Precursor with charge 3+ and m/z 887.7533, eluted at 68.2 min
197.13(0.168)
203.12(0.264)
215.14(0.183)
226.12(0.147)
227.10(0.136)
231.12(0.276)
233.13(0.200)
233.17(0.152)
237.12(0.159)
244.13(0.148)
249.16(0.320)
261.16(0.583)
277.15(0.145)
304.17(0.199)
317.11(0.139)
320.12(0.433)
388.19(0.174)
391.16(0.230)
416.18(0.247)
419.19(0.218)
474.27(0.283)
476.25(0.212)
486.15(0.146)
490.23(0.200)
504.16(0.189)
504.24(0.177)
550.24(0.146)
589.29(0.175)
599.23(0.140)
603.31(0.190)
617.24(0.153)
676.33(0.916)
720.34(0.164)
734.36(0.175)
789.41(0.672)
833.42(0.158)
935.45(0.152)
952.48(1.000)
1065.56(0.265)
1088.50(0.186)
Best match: ALDGFVMVLTDDGDM(ox)IYISDNVNK, probability 90%
Modified residues: oxidation on M15
Molecular formula: C115H181N27O41S2
Monoisotopic mass: 2660.2350 Da
Error: +1.2 ppm
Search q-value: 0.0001
Protein match: Hypoxia-inducible factor 1-alpha (HIF1A, Q16665)
Protein positions: 95-118
Taxon: Homo sapiens
Observed mass: 2660.238 Da
Order taken from the database: A1-F5, L9-M15, N21-V22, N23-K24
Matched peaks: 197.13 = internal LT-H2O | 203.12 = internal VM-CO | 215.14 = internal LT | 231.12 = internal VM | 244.13 = y2-NH3 | 249.16 = internal IY-CO | 261.16 = y2 | 277.15 = internal IY | 304.17 = internal GFV | 317.11 = internal SDN | 320.12 = internal DGF | 416.18 = internal SDNV | 419.19 = internal DGFV | 474.27 = y4 | 476.25 = a5 | 504.24 = b5 | 589.29 = y5 | 603.31 = b6 | 676.33 = y6 | 734.36 = b7 | 789.41 = y7 | 833.42 = b8 | 935.45 = y8-NH3 | 952.48 = y8 | 1065.56 = y9

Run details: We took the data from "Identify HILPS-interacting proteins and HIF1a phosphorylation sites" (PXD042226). The sample is from Homo sapiens. Conditions of this sample: material: in vitro kinase reaction (recombinant GST-HIF1a); treatment: kinase: PLK1 K82R (kinase-dead control). The sample was digested using trypsin. The instrument in this experiment was Q Exactive; ions were fragmented by HCD.